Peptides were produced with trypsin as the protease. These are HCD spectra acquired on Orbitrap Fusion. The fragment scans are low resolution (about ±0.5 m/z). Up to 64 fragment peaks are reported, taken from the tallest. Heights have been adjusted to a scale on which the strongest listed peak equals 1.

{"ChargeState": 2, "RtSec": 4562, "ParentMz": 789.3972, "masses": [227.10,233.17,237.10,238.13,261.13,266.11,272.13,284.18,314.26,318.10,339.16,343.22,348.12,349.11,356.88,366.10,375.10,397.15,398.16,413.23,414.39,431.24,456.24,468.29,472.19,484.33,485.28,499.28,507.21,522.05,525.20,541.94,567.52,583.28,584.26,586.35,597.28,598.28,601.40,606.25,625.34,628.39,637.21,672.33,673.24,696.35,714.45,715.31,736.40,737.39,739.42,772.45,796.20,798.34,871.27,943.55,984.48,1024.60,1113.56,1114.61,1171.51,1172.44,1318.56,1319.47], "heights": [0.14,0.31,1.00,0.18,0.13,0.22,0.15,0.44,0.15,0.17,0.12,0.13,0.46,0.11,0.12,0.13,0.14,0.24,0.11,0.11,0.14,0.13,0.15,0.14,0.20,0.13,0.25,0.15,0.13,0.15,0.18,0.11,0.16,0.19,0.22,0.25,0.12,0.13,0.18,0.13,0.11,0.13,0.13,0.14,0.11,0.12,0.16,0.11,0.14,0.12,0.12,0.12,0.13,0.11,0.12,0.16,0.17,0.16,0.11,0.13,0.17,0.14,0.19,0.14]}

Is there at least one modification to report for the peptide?
Yes, list oxidation on M16.

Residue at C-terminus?
Methionine, written M.

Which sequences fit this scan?
AVFPSVIGAVDGVEAM(+15.99)
Confidence: high
Other contenders: n/a

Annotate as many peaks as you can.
[(237.10, "y2"), (318.10, "b3"), (348.12, "y3-H2O"), (366.10, "y3"), (397.15, "b4-H2O"), (484.33, "b5-H2O"), (522.05, "y5"), (583.28, "b6-H2O"), (601.40, "b6"), (637.21, "y6"), (696.35, "b7-H2O"), (714.45, "b7"), (736.40, "y7"), (1113.56, "b12")]

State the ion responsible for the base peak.
The peak at m/z 237.10 is y2: the last 2 residues (AM), charge 1+.

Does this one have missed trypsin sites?
None present.

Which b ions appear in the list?
b3, b6, b7 and b12.